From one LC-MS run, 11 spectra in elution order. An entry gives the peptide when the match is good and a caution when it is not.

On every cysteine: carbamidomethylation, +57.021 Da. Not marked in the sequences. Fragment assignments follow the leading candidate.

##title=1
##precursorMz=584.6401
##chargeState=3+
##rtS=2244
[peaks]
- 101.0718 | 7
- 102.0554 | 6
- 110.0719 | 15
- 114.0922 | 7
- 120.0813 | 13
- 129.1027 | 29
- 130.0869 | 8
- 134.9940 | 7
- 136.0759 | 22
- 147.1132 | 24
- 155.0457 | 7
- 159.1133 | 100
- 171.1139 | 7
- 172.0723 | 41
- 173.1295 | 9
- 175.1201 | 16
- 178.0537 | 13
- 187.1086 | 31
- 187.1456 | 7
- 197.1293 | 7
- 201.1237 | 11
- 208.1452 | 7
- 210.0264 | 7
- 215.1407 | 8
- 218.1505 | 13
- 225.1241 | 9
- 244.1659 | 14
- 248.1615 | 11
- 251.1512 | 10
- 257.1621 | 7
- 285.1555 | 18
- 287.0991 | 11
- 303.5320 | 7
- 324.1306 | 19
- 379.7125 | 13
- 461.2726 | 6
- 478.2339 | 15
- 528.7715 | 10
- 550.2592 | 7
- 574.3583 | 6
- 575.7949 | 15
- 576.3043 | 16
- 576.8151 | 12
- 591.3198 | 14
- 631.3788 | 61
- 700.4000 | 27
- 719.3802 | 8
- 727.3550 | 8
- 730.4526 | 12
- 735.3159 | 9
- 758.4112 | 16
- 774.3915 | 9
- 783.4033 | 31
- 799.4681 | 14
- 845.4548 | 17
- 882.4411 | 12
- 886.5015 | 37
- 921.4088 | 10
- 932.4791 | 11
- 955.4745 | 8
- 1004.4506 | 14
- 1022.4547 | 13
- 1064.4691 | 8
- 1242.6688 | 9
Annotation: 147.11 [y1] | 248.16 [y2] | 461.27 [y4] | 574.36 [y5] | 631.38 [y6] | 730.45 [y7] | 1242.67 [y13] | 783.40 [y16^2] | 187.11 [b2] | 921.41 [b10] | 1022.45 [b11] | 129.10 [y1-H2O] | 130.09 [y1-NH3] | 774.39 [y16-H2O^2] | 1004.45 [b11-H2O] | 159.11 [a2] | 285.16 [internal-GIN] | 324.13 [internal-GEH] | 102.06 [Imm-E] | 110.07 [Imm-H]
Best hit: SVGEHPGAADTVGINVTK (99%)
Mass error: +7.7 ppm
Explained intensity: 44%
From protein: ABC transporter permease (KB449_10035, A0ABT6TEP7)
Order not fixed by the main ion series: S1-V2, G3-H5, P6-D10, N15-V16

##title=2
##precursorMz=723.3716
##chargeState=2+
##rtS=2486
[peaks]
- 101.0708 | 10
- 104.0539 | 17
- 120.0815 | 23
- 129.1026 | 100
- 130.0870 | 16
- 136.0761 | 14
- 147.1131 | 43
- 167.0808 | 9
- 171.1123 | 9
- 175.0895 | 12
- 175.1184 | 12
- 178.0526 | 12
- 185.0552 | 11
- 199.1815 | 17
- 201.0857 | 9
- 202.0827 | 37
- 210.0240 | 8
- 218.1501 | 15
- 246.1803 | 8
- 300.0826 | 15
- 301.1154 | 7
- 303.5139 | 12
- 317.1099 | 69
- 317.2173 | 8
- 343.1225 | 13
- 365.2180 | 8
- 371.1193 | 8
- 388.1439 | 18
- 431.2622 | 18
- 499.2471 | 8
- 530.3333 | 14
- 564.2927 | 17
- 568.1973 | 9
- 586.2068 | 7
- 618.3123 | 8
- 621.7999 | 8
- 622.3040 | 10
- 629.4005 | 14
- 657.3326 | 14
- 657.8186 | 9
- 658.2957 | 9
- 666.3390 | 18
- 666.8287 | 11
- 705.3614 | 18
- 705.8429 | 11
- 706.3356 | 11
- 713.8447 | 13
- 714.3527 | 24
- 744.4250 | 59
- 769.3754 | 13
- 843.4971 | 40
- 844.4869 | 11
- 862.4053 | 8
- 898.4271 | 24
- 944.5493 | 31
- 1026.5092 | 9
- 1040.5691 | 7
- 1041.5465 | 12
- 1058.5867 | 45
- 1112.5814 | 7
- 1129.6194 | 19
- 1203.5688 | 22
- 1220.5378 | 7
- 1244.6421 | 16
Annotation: 147.11 [y1] | 246.18 [y2] | 317.22 [y3] | 431.26 [y4] | 530.33 [y5] | 629.40 [y6] | 744.43 [y7] | 843.50 [y8] | 944.55 [y9] | 1058.59 [y10] | 1129.62 [y11] | 1244.64 [y12] | 202.08 [b2] | 317.11 [b3] | 388.14 [b4] | 129.10 [y1-H2O] | 130.09 [y1-NH3] | 1040.57 [y10-H2O] | 1041.55 [y10-NH3] | 1112.58 [y11-NH3] | 185.06 [b2-NH3] | 300.08 [b3-NH3] | 371.12 [b4-NH3] | 586.21 [b6-NH3] | 714.35 [precursor-H2O^2] | 171.11 [internal-AV] | 301.12 [internal-NDA]
Best hit: SNDANTVDVVNAVK (99%)
Mass error: +8.9 ppm
Explained intensity: 59%
From protein: Efflux RND transporter permease subunit (KB449_26540, A0ABT6TNZ3)
Order not fixed by the main ion series: S1-N2

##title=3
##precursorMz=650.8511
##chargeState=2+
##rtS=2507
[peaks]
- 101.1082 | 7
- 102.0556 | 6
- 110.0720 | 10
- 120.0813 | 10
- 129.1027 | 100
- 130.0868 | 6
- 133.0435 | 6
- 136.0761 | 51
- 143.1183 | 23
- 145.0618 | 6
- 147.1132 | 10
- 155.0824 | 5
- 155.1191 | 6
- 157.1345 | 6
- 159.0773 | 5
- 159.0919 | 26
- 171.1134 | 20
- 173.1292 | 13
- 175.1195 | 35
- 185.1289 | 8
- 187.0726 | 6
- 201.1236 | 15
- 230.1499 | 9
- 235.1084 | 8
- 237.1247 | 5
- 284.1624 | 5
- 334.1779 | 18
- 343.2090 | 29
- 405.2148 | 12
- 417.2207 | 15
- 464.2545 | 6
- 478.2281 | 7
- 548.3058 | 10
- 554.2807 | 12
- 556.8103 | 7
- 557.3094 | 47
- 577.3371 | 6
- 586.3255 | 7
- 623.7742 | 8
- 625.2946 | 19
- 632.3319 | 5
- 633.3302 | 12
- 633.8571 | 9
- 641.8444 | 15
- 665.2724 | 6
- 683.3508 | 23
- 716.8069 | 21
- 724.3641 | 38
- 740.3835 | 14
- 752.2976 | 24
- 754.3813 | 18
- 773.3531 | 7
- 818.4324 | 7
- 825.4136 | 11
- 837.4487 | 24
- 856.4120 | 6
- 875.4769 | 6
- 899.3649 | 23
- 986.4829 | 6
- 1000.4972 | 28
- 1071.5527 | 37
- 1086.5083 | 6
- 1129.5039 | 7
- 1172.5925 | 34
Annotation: 175.12 [y1] | 478.23 [y4] | 625.29 [y5] | 837.45 [y7] | 1000.50 [y8] | 1071.55 [y9] | 1172.59 [y10] | 230.15 [b2] | 464.25 [b4] | 284.16 [b3-NH3] | 101.11 [a1] | 641.84 [precursor-H2O^2] | 334.18 [internal-AYV] | 120.08 [Imm-F] | 136.08 [Imm-Y]
Best hit: KTAYVIFTSDR (70%); KTAYIVFTSDR (30%)
The order of two neighbouring residues is in doubt.

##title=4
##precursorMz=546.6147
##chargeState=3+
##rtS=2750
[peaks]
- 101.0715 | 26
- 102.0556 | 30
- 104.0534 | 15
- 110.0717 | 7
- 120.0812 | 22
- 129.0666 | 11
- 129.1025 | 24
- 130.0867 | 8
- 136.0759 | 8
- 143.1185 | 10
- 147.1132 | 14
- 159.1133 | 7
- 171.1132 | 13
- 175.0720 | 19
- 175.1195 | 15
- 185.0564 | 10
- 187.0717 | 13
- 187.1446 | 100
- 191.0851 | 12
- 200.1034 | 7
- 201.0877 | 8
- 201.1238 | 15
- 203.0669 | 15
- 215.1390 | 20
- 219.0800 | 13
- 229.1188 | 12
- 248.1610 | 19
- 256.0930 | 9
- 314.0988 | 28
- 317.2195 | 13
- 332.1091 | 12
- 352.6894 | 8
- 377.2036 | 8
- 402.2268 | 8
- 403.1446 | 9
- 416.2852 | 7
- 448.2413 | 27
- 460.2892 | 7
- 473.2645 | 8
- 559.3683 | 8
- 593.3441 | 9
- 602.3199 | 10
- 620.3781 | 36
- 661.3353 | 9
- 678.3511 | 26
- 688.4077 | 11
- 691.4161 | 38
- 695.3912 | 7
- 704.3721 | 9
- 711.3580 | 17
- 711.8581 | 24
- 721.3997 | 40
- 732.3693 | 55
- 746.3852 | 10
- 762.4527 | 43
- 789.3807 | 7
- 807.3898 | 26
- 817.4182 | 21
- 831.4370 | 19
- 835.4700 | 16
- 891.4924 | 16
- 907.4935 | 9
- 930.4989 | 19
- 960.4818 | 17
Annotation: 147.11 [y1] | 248.16 [y2] | 377.20 [y3] | 448.24 [y4] | 678.35 [y6] | 807.39 [y7] | 229.12 [b2] | 661.34 [b5] | 732.37 [b6] | 831.44 [b7] | 960.48 [b8] | 129.10 [y1-H2O] | 130.09 [y1-NH3] | 789.38 [y7-H2O] | 201.12 [a2] | 704.37 [a6] | 102.06 [Imm-E] | 104.05 [Imm-M] | 120.08 [Imm-F]
Best hit: VEREFAVEMVAETK (99%)
Mass error: +5.6 ppm
Explained intensity: 32%
From protein: Spore coat protein E (DFP98_10965, A0A3D9JTR2)
Order not fixed by the main ion series: V1-E2, R3-F5, M9-V10

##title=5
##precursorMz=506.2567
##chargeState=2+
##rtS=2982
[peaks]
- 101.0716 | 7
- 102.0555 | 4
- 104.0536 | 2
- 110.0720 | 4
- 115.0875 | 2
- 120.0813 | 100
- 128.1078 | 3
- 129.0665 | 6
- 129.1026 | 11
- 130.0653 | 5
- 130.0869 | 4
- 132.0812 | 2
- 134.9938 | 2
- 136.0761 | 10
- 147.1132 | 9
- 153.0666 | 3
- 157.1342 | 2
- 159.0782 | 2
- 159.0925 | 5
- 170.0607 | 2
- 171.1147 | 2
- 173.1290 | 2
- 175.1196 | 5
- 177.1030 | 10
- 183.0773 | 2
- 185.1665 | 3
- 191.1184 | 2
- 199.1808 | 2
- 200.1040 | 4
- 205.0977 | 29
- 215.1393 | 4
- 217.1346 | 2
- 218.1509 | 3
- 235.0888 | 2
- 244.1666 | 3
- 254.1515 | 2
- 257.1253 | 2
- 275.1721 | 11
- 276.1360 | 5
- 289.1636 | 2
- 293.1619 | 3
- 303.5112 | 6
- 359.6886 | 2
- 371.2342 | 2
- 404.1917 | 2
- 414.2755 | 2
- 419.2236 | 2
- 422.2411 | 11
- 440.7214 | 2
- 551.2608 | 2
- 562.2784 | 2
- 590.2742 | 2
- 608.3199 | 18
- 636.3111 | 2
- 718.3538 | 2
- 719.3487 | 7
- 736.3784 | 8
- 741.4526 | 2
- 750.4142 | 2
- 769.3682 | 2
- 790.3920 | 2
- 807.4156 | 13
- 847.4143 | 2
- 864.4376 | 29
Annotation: 147.11 [y1] | 218.15 [y2] | 275.17 [y3] | 422.24 [y4] | 608.32 [y5] | 736.38 [y6] | 807.42 [y7] | 864.44 [y8] | 205.10 [b2] | 276.14 [b3] | 404.19 [b4] | 590.27 [b5] | 129.10 [y1-H2O] | 130.09 [y1-NH3] | 719.35 [y6-NH3] | 790.39 [y7-NH3] | 847.41 [y8-NH3] | 177.10 [a2] | 562.28 [a5] | 129.07 [internal-GA] | 200.10 [internal-AQ] | 257.13 [internal-GAQ] | 101.07 [Imm-Q] | 120.08 [Imm-F] | 159.09 [Imm-W]
Best hit: FGAQWFGAK (99%)
Mass error: +1.4 ppm
Explained intensity: 75%
From protein: Mannose-6-phosphate isomerase (KB449_19670, A0ABT6TKF0)
Order not fixed by the main ion series: none

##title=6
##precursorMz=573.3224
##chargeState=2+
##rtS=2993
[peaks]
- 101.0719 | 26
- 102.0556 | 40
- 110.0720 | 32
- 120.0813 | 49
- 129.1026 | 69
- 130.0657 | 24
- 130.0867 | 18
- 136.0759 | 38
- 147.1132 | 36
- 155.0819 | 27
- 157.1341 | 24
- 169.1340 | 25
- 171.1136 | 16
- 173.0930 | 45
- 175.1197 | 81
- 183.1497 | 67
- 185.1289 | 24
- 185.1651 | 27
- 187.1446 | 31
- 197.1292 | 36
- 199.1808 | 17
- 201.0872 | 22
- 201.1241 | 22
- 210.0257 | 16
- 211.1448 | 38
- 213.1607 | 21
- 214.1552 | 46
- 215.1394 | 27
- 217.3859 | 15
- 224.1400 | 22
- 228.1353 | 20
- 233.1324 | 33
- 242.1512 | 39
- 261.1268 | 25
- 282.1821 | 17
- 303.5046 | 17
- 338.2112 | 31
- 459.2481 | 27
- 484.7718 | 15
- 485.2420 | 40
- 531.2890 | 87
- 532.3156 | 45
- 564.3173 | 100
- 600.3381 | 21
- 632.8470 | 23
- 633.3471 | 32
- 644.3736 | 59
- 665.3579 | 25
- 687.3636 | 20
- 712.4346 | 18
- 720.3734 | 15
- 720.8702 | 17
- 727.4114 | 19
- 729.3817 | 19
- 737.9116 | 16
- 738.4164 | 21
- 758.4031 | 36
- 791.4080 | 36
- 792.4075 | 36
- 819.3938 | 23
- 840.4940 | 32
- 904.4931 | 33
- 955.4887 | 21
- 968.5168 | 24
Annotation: 175.12 [y1] | 531.29 [y5] | 644.37 [y6] | 791.41 [y7] | 904.49 [y8] | 242.15 [b2] | 727.41 [y7-CH4SO] | 840.49 [y8-CH4SO] | 224.14 [b2-H2O] | 338.21 [b3-NH3] | 485.24 [b4-NH3] | 101.07 [a1] | 214.16 [a2] | 564.32 [precursor-H2O^2] | 228.14 [internal-IGG] | 102.06 [Imm-E] | 792.41 [y7 M+1]
Best hit: QLLM(+15.99)IGGLER (50%); QLLM(+15.99)IGGIER (50%)
I/L variants: identical fragment masses.

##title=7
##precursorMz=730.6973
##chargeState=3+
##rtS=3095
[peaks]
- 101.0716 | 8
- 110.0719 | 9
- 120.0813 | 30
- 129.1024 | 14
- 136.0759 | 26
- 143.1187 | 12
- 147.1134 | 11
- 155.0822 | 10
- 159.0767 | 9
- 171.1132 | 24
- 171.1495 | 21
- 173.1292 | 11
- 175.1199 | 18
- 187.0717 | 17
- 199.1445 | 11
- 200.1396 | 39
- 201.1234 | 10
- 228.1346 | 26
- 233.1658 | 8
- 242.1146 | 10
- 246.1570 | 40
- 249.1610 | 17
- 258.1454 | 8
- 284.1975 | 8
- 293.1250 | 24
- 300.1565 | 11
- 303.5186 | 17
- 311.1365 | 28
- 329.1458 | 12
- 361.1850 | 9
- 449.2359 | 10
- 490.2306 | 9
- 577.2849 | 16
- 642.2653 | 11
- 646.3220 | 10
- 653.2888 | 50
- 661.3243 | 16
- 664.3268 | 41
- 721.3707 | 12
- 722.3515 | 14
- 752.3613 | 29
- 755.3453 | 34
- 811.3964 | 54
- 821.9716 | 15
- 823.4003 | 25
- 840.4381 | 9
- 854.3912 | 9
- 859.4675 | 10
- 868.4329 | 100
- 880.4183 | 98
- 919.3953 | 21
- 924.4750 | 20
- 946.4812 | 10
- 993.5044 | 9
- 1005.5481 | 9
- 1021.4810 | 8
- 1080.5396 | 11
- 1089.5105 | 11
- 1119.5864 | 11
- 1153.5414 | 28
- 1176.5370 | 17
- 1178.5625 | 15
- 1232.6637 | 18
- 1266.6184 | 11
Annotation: 147.11 [y1] | 449.24 [y5] | 664.33 [y7] | 811.40 [y8] | 924.48 [y9] | 187.07 [b2] | 300.16 [b3] | 1153.54 [b11] | 1266.62 [b12] | 129.10 [y1-H2O] | 200.14 [y2-H2O] | 201.12 [y2-NH3] | 646.32 [y7-H2O] | 993.50 [y19-H2O^2] | 1021.48 [b10-NH3] | 159.08 [a2] | 258.15 [internal-LSG] | 101.07 [Imm-Q] | 120.08 [Imm-F] | 136.08 [Imm-Y]
Best hit: DALSGTKYTTDILFSQGSSAK (90%)
Mass error: -6.9 ppm
Explained intensity: 30%
From protein: Sugar ABC transporter substrate-binding protein (chvE, A0ABT6TLF7)
Order not fixed by the main ion series: D1-A2, S4-D11, S15-Q16, G17-A20
Probable co-eluting peptide: NQFHDIIPGSSIGAVYEDAR (3+, m/z 730.36): 175.12 [y1] | 246.16 [y2] | 361.19 [y3] | 642.27 [b5] | 653.29 [y5] | 752.36 [y6] | 755.35 [b6] | 823.40 [y7] | 868.43 [b7] | 880.42 [y8] | 1080.54 [y10]

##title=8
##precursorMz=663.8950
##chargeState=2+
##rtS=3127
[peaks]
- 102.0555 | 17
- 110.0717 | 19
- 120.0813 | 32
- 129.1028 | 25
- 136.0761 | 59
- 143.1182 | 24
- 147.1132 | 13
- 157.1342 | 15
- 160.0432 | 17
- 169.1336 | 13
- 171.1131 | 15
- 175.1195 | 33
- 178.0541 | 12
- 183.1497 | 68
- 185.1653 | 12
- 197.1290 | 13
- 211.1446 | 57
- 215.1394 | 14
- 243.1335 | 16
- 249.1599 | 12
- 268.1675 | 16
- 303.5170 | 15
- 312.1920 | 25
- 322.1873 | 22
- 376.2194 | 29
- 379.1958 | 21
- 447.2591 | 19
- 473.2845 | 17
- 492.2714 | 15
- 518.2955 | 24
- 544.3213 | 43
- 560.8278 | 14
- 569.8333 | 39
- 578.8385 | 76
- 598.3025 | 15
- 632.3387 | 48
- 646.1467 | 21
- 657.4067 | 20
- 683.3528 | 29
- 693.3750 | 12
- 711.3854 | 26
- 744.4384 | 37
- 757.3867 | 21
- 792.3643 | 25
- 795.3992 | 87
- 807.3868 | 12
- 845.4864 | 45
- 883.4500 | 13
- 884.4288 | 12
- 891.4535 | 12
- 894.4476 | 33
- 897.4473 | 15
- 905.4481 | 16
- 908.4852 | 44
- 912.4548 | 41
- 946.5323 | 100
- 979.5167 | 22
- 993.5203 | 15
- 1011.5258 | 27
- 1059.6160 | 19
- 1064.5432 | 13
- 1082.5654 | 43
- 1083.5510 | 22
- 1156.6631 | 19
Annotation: 175.12 [y1] | 473.28 [y4] | 544.32 [y5] | 657.41 [y6] | 744.44 [y7] | 845.49 [y8] | 946.53 [y9] | 1059.62 [y10] | 1156.66 [y11] | 578.84 [y11^2] | 171.11 [b2] | 268.17 [b3] | 569.83 [y11-H2O^2] | 143.12 [a2] | 312.19 [internal-PLT]
Best hit: GIPLTTSIAAINR (99%)
Mass error: +6.6 ppm
Explained intensity: 31%
From protein: succinate dehydrogenase (sdhB, A0ABT6TBZ9)
Order not fixed by the main ion series: G1-I2, A10-N12

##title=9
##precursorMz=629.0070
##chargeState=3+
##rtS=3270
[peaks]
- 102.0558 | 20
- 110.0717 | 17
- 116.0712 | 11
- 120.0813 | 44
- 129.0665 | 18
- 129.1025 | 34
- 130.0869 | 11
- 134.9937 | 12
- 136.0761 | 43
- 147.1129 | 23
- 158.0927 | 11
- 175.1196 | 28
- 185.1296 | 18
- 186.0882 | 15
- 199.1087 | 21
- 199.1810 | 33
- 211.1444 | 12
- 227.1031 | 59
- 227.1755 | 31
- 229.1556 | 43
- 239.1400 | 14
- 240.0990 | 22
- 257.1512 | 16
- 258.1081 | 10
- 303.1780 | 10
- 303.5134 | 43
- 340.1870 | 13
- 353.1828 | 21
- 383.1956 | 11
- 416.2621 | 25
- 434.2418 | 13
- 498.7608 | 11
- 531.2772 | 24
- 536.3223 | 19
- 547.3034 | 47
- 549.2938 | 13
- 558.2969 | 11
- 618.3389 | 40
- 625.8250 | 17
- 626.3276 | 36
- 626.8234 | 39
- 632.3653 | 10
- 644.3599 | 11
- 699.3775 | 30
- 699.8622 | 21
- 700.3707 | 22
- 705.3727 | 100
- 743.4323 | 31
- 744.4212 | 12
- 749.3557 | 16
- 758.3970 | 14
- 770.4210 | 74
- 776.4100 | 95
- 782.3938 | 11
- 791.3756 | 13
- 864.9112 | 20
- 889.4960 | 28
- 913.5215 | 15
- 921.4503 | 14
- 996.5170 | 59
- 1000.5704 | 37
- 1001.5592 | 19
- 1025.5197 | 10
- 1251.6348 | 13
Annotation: 175.12 [y1] | 303.18 [y2] | 416.26 [y3] | 547.30 [y4] | 618.34 [y5] | 705.37 [y6] | 776.41 [y7] | 889.50 [y8] | 558.30 [y10^2] | 536.32 [b5] | 699.38 [b6] | 770.42 [b7] | 434.24 [b8^2] | 996.52 [b9] | 498.76 [b9^2] | 158.09 [y1-NH3] | 758.40 [y7-H2O] | 549.29 [y10-H2O^2] | 185.13 [internal-LA] | 199.11 [internal-PE-CO] | 227.10 [internal-PE] | 340.19 [internal-PEI] | 102.06 [Imm-E] | 110.07 [Imm-H] | 136.08 [Imm-Y]
Best hit: LTHLAYAPEIASAMLQR (99%)
Mass error: +3.4 ppm
Explained intensity: 50%
Order not fixed by the main ion series: L1-A5

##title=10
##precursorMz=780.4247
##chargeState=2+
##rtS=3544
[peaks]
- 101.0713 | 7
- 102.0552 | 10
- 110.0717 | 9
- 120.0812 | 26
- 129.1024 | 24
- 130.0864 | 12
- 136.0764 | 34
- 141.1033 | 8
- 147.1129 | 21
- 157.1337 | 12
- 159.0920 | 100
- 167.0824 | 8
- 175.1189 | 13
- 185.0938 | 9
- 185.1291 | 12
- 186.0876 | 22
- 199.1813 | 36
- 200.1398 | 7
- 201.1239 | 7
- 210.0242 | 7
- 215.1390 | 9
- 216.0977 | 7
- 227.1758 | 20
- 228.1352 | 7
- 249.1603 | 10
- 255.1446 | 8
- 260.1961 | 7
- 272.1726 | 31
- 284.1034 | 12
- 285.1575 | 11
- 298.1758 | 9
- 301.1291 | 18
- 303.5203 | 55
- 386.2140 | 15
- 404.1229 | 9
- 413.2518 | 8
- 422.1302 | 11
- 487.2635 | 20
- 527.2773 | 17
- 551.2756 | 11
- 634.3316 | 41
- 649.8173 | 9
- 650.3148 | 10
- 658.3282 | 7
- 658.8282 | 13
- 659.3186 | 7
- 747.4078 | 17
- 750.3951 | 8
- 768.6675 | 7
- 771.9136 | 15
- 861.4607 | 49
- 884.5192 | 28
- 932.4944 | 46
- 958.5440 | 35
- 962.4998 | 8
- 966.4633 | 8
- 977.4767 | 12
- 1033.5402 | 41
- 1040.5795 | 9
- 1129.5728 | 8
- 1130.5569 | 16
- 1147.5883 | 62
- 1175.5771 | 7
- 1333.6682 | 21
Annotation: 175.12 [y1] | 272.17 [y2] | 386.21 [y3] | 487.26 [y4] | 634.33 [y5] | 747.41 [y6] | 861.46 [y7] | 932.49 [y8] | 1033.54 [y9] | 1147.59 [y10] | 1333.67 [y11] | 227.18 [b2] | 413.25 [b3] | 255.14 [y2-NH3] | 1129.57 [y10-H2O] | 1130.56 [y10-NH3] | 658.33 [y11-H2O^2] | 658.83 [y11-NH3^2] | 199.18 [a2] | 771.91 [precursor-NH3^2] | 186.09 [internal-AN] | 200.14 [internal-NL-CO] | 216.10 [internal-NT] | 228.14 [internal-NL] | 301.13 [internal-WN] | 120.08 [Imm-F] | 159.09 [Imm-W]
Best hit: LLWNTANLFTNPR (99%)
Mass error: +5.9 ppm
Explained intensity: 58%
From protein: Xylose isomerase (xylA, A0ABT6TN86)
Order not fixed by the main ion series: none

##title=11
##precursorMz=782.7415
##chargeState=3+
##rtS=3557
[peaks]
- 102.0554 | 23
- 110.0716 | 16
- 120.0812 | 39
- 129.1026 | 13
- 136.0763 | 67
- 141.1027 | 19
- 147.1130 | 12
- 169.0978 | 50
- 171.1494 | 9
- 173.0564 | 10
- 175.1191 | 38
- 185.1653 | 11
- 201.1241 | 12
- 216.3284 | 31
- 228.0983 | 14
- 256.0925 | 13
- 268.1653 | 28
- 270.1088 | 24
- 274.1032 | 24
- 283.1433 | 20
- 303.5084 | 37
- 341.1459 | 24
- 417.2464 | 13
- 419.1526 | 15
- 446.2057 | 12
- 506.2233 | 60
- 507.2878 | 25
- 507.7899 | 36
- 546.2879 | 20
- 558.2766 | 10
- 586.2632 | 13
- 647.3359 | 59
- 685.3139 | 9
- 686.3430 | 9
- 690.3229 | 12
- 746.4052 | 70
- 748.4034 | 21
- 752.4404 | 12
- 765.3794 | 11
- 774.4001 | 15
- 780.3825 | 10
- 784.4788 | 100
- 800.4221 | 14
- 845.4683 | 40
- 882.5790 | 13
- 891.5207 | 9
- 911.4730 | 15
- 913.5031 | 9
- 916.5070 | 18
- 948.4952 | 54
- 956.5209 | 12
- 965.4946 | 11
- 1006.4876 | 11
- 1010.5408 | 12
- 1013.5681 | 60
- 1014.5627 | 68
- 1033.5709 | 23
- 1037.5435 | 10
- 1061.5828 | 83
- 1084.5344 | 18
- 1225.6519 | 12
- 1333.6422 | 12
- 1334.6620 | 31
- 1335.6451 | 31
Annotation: 175.12 [y1] | 417.25 [y3] | 546.29 [y4] | 647.34 [y5] | 746.41 [y6] | 845.47 [y7] | 916.51 [y8] | 1013.57 [y9] | 507.29 [y9^2] | 173.06 [b2] | 274.10 [b3] | 1333.64 [b12] | 256.09 [b3-H2O] | 419.15 [b4-H2O] | 558.28 [b10-H2O^2] | 268.17 [internal-PAV] | 102.06 [Imm-E] | 110.07 [Imm-H] | 120.08 [Imm-F] | 136.08 [Imm-Y] | 1014.56 [y9 M+1]
Best hit: DGTYVLVHFTAEPAVVTELER (99%)
Mass error: +5.3 ppm
Explained intensity: 41%
From protein: Small ribosomal subunit protein bS6 (rpsF, A0ABT6TRK2)
Order not fixed by the main ion series: D1-G2, Y4-E12, L19-E20

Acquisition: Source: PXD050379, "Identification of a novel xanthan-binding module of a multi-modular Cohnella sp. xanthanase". Species: Cohnella sp. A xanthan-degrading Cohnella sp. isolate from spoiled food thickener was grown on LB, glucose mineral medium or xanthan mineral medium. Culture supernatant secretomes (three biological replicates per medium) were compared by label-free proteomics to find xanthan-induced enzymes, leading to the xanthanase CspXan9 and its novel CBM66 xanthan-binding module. Sample details: strain: 56 VKM B-36720; genome: JAZDQE000000000; material: culture supernatant (secretome); extract: in-gel tryptic digest. Cleaved with trypsin. Recorded with HCD fragmentation (instrument: Q Exactive HF).